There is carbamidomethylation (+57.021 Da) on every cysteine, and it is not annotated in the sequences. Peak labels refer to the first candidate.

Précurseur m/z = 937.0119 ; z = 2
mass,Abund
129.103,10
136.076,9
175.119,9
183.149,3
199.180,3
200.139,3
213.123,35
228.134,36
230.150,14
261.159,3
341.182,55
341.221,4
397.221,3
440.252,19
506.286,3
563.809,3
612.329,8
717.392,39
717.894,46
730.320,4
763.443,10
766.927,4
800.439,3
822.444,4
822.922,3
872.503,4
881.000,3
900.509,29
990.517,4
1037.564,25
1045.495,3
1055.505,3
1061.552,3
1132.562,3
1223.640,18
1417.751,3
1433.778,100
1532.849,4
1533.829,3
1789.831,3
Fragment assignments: {"175.119": "y1 +R", "763.443": "y6", "900.509": "y7 +H", "1037.564": "y8 +H", "1223.640": "y9 +W", "612.329": "y9 2+", "1433.778": "y11 +PL", "717.392": "y11 2+", "1532.849": "y12 +V", "766.927": "y12 2+", "213.123": "b2 +(ac)-AV", "341.182": "b3 +Q", "440.252": "b4 +V", "822.444": "y13-NH3 2+", "200.139": "internal VQ-CO", "228.134": "internal VQ", "397.221": "internal PLW", "136.076": "imm Y", "717.894": "y11 2+ 13C"}
Potential peptides:
1. (ac)-AVQVPLWHHYLQAIR, 99%
Formula: C89H133N25O20
Monoisotopic mass: 1872.0159 Da
Cleavages seen: 8 of 14
Organism: Homo sapiens
Order not fixed by the main ion series: A1-V2, P5-L6, Y10-I14

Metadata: Sample species: Homo sapiens. MS/MS fragmentation: HCD.